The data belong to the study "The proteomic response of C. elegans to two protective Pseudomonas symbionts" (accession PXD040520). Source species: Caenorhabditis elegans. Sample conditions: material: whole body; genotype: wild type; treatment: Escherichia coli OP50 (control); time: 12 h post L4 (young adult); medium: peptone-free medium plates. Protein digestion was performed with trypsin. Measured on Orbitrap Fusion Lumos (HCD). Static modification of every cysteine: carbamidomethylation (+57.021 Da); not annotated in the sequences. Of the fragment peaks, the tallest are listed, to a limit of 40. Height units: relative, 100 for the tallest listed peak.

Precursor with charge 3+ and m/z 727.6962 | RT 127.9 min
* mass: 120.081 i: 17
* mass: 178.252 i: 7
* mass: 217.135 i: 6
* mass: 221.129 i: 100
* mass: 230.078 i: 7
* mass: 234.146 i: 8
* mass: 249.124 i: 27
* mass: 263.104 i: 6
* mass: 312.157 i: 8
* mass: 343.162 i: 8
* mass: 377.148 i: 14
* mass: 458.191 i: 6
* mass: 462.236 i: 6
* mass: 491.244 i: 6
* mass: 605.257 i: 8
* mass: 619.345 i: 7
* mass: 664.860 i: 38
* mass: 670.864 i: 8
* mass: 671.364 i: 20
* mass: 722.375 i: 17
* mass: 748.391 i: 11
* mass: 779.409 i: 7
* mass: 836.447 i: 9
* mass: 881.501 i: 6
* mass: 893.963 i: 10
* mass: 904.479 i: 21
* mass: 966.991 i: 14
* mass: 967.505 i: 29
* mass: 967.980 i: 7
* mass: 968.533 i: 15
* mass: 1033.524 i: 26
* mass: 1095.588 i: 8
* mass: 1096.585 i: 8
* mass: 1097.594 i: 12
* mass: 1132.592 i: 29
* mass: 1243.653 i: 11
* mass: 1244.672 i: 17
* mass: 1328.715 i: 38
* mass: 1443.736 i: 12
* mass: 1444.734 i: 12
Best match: TFFDNIDPVVEGVEKQESK
Estimated probability: 0.99
Modified residues: none | Formula: C97H149N23O34 | Mass error: +1.4 ppm | Matched intensity: 69% | Backbone bonds with an ion: 10 of 18 | From protein: F-ATPase gamma subunit (CELE_Y69A2AR.18, Q95XJ0)
Explained peaks: a2 = 221.129, y12++ = 664.860, y12 = 1328.715, y10 = 1132.592, b2 = 249.124, y9 = 1033.524, y8 = 904.479, imm. F = 120.081, y13++ = 722.375, int. FDN = 377.148, y17++ = 966.991, y13 13C = 1444.734, y13 = 1443.736, y6 = 748.391, int. DPV = 312.157, y2 = 234.146, int. DNI = 343.162, int. DN = 230.078, y5 = 619.345, y4 = 491.244, int. FD = 263.104, int. DNID = 458.191